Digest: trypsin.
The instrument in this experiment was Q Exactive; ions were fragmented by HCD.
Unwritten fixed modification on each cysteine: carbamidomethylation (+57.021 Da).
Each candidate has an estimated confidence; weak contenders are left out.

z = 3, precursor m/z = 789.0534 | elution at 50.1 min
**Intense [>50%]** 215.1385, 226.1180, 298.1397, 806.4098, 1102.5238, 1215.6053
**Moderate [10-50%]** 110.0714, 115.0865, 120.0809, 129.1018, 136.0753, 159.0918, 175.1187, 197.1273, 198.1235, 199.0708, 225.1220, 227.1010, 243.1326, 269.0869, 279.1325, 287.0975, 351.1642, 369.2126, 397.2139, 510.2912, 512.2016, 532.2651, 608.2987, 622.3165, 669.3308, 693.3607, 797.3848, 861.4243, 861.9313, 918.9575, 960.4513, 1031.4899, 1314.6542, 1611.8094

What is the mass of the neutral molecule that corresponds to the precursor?
It comes to 2364.138 Da, via (m/z − 1.00728) × 3.

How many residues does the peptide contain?
It has 21 residues.

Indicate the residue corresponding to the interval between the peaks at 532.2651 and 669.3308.
With a residue mass of 137.0589, histidine (H) matches the gap of 137.0657.

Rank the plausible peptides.
  ELGDNPQPEAVIAAYQHEIDR - 0.99

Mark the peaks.
mz,ion
175.1187,y(1)
532.2651,y(4)
669.3308,y(5)
797.3848,y(6)
960.4513,y(7)
1031.4899,y(8)
1102.5238,y(9)
1215.6053,y(10)
608.2987,y(10) 2+
693.3607,y(12) 2+
1611.8094,y(14)
806.4098,y(14) 2+
918.9575,y(16) 2+
243.1326,b(2)
861.4243,y(15)-H2O 2+
861.9313,y(15)-NH3 2+
225.1220,b(2)-H2O
512.2016,b(5)-NH3
215.1385,a(2)
198.1235,PQ-CO internal
226.1180,PQ internal
227.1010,PE internal
287.0975,GDN internal
298.1397,PEA internal
510.2912,PEAVI internal
622.3165,PQPEAV internal
110.0714,imm(H)
136.0753,imm(Y)

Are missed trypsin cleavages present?
No missed cleavages.

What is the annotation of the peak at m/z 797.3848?
The ion at m/z 797.3848 is y(6), corresponding to the last 6 residues (QHEIDR), charge 1+.

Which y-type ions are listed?
y1, y4, y5, y6, y7, y8, y9, y10, y12, y14 and y16.

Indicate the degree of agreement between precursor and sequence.
Referenced to the computed m/z of 789.0521, the error is +1.6 ppm.